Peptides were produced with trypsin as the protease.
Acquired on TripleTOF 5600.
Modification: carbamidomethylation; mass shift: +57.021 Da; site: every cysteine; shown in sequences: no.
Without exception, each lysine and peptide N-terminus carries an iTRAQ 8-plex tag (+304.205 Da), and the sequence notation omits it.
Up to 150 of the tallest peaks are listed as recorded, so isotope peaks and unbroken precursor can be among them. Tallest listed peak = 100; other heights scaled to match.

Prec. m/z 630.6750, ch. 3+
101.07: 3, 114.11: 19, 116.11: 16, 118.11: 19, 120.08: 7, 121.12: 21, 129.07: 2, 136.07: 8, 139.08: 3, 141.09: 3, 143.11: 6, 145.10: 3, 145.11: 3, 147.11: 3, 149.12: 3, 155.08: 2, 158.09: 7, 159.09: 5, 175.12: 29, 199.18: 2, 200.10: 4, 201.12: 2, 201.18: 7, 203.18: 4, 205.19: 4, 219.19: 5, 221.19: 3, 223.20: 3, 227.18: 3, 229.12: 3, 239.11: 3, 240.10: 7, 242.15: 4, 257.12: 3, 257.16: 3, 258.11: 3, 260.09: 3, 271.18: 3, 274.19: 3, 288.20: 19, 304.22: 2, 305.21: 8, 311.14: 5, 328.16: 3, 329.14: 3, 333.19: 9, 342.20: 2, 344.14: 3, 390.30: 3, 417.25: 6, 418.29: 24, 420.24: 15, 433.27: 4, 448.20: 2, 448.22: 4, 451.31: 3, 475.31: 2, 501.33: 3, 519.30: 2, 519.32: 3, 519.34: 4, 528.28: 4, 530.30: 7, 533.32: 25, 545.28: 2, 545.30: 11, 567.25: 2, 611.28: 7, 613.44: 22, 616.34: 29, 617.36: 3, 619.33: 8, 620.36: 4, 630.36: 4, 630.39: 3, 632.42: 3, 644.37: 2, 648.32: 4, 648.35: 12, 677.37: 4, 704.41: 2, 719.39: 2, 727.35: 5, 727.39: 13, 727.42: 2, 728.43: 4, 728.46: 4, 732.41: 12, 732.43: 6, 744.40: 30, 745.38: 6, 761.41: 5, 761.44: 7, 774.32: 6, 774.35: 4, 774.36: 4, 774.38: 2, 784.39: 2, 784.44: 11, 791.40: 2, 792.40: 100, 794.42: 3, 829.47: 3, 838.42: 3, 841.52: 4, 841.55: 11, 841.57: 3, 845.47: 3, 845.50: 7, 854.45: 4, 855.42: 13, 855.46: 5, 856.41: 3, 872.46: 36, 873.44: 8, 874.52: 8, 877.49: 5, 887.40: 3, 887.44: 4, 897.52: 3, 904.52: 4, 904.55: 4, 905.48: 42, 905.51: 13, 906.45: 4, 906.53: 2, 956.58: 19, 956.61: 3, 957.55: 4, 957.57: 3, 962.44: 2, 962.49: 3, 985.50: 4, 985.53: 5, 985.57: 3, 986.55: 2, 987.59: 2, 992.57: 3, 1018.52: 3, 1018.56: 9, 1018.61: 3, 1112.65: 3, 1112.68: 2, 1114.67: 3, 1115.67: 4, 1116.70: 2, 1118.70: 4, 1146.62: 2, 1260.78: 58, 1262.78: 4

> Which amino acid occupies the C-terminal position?
Arginine, R.

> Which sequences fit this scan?
#1 LDSGDLLQQAQEIR, almost certain, 99%

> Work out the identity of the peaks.
101.07 is immonium Q, 114.11 is reporter ion, 116.11 is reporter ion, 118.11 is reporter ion, 121.12 is reporter ion, 158.09 is y1-17, 175.12 is y1, 199.18 is int LL-28, 200.10 is int QA, 201.12 is int DL-28, 227.18 is int LL, 229.12 is int DL, 240.10 is int QE-18, 242.15 is int LQ, 257.12 is int QQ, 258.11 is int QE, 260.09 is int DSG, 271.18 is y2-17, 288.20 is y2, 305.21 is tag ion, 311.14 is int AQE-18, 328.16 is int QQA, 329.14 is int AQE, 342.20 is int DLL, 390.30 is a1, 417.25 is y3, 418.29 is b1, 528.28 is y4-17, 533.32 is b2, 545.30 is y4, 616.34 is y5, 620.36 is b3, 677.37 is b4, 727.39 is y6-17, 744.40 is y6, 774.38 is b5-18, 792.40 is b5, 854.45 is y7-18, 855.42 is y7-17, 872.46 is y7, 877.49 is a6, 905.48 is b6, 985.53 is y8, 1018.56 is b7, 1146.62 is b8